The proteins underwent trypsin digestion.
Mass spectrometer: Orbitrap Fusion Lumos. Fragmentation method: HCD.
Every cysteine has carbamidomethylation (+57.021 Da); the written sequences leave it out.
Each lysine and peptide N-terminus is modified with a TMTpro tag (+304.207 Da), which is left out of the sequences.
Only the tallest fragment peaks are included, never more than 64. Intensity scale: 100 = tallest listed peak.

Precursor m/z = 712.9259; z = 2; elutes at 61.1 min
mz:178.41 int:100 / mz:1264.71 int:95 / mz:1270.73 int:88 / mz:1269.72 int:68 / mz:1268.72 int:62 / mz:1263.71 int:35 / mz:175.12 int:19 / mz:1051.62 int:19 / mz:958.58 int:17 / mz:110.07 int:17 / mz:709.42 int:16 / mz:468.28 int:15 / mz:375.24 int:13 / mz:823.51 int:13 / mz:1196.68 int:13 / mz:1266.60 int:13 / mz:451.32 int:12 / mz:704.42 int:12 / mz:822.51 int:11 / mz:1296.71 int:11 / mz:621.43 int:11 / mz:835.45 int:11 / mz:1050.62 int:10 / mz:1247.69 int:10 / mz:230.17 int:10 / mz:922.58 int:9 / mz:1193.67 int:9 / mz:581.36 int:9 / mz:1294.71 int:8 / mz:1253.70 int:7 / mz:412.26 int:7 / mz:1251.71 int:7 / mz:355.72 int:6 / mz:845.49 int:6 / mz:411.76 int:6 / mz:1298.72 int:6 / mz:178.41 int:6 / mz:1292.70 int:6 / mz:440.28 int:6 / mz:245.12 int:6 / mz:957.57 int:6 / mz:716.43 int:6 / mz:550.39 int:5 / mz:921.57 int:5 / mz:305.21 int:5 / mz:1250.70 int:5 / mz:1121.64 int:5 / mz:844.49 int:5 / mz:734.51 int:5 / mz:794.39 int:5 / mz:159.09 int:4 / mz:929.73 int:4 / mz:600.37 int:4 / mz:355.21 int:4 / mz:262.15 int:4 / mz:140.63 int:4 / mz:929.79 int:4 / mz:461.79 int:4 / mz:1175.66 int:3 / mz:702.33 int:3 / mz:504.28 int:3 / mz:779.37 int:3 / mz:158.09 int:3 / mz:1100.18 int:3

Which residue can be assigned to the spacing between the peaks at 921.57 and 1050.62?
The gap comes to 129.05. The residue that fits is glutamate (E), residue mass 129.04.

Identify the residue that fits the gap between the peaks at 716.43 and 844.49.
Delta = 128.06; match: glutamine (Q) (residue mass 128.06).

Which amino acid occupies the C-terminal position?
R, arginine.

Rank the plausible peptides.
  YLQLVEISR (prob. 99%)

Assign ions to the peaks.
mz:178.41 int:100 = unknown / mz:1264.71 int:95 = unknown / mz:1270.73 int:88 = unknown / mz:1269.72 int:68 = unknown / mz:1268.72 int:62 = unknown / mz:1263.71 int:35 = unknown / mz:175.12 int:19 = y(1) / mz:1051.62 int:19 = unknown / mz:958.58 int:17 = unknown / mz:110.07 int:17 = unknown / mz:709.42 int:16 = b(3) / mz:468.28 int:15 = b(1) / mz:375.24 int:13 = y(3) / mz:823.51 int:13 = unknown / mz:1196.68 int:13 = unknown / mz:1266.60 int:13 = unknown / mz:451.32 int:12 = unknown / mz:704.42 int:12 = unknown / mz:822.51 int:11 = b(4) / mz:1296.71 int:11 = unknown / mz:621.43 int:11 = unknown / mz:835.45 int:11 = unknown / mz:1050.62 int:10 = b(6) / mz:1247.69 int:10 = unknown / mz:230.17 int:10 = unknown / mz:922.58 int:9 = unknown / mz:1193.67 int:9 = unknown / mz:581.36 int:9 = b(2) / mz:1294.71 int:8 = unknown / mz:1253.70 int:7 = unknown / mz:412.26 int:7 = unknown / mz:1251.71 int:7 = unknown / mz:355.72 int:6 = unknown / mz:845.49 int:6 = unknown / mz:411.76 int:6 = unknown / mz:1298.72 int:6 = unknown / mz:178.41 int:6 = unknown / mz:1292.70 int:6 = unknown / mz:440.28 int:6 = a(1) / mz:245.12 int:6 = y(2)-NH3 / mz:957.57 int:6 = y(8) / mz:716.43 int:6 = y(6) / mz:550.39 int:5 = unknown / mz:921.57 int:5 = b(5) / mz:305.21 int:5 = whole tag / mz:1250.70 int:5 = unknown / mz:1121.64 int:5 = unknown / mz:844.49 int:5 = y(7) / mz:734.51 int:5 = unknown / mz:794.39 int:5 = unknown / mz:159.09 int:4 = unknown / mz:929.73 int:4 = unknown / mz:600.37 int:4 = unknown / mz:355.21 int:4 = unknown / mz:262.15 int:4 = y(2) / mz:140.63 int:4 = unknown / mz:929.79 int:4 = unknown / mz:461.79 int:4 = unknown / mz:1175.66 int:3 = unknown / mz:702.33 int:3 = unknown / mz:504.28 int:3 = y(4) / mz:779.37 int:3 = unknown / mz:158.09 int:3 = y(1)-NH3 / mz:1100.18 int:3 = unknown

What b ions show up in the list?
b1, b2, b3, b4, b5 and b6.

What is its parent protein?
Alpha-2-HS-glycoprotein (AHSG, P12763, Bos taurus), residues 179 to 187.